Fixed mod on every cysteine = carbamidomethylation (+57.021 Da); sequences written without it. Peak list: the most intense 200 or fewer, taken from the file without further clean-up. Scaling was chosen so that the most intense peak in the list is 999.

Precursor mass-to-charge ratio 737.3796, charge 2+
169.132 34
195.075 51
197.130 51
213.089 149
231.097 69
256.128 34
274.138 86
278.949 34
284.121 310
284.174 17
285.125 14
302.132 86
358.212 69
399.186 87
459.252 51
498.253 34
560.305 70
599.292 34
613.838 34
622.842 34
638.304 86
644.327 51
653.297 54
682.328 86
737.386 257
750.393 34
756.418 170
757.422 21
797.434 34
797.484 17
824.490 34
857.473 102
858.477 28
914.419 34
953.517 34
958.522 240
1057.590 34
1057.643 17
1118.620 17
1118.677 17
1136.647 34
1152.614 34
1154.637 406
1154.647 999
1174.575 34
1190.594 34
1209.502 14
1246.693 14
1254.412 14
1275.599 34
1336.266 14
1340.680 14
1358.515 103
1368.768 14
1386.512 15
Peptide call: VVTFLNTHYDHK
Confidence: fairly confident
Modified residues: none; Elemental formula: C68H100N18O19; Precursor neutral mass: 1472.745 Da; Residues the ladder does not order: V1-T3, F4-L5, N6-D10, H11-K12
Ions assigned:
y2+	284.174
prec++	737.386
y7+	914.419
y9+	1174.575
b10+	1190.594

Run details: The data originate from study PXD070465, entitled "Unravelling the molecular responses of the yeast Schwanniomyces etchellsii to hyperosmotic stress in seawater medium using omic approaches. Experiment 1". Protease: trypsin. The peptides were measured on TripleTOF 6600+.